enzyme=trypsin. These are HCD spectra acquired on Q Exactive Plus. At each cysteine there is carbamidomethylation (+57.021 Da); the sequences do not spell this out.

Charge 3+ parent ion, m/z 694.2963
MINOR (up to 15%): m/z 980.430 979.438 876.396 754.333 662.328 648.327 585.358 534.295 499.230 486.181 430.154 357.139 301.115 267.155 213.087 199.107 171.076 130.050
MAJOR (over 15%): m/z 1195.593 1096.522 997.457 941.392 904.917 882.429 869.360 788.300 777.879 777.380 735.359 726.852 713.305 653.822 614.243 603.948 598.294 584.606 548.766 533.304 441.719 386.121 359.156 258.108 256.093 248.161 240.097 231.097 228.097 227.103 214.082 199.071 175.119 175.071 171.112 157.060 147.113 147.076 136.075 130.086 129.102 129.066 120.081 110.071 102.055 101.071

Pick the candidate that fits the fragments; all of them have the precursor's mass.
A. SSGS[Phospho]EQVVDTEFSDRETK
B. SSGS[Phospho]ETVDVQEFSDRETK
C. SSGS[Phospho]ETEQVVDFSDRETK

Option C, SSGS[Phospho]ETEQVVDFSDRETK. For the b and y ions, the match counts are 10 for A, 11 for B and 18 for C.

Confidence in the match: 95%
What each peak is: {"101.071": "Q immonium", "102.055": "E immonium", "120.081": "F immonium", "129.102": "y1-H2O", "130.086": "y1-NH3", "147.076": "a2", "147.113": "y1", "157.060": "b2-H2O", "175.071": "b2", "213.087": "int(ET-H2O)", "214.082": "b3-H2O", "231.097": "int(ET)", "240.097": "int(EQ-H2O)", "248.161": "y2", "258.108": "int(EQ)", "267.155": "y4++", "301.115": "b4-H3PO4", "359.156": "int(TEQ)", "430.154": "b5-H3PO4", "441.719": "y7++", "499.230": "y8++", "533.304": "y4", "548.766": "y9++", "598.294": "y10++", "648.327": "y5", "653.822": "y11-NH3++", "662.328": "y11++", "726.852": "y12++", "735.359": "y6", "777.380": "y13++", "777.879": "y13++ isotope", "788.300": "b8-H3PO4", "876.396": "y15-H3PO4++", "882.429": "y7", "904.917": "y16-H3PO4++", "979.438": "y8-H2O", "980.430": "y8-NH3", "997.457": "y8", "1096.522": "y9", "1195.593": "y10"}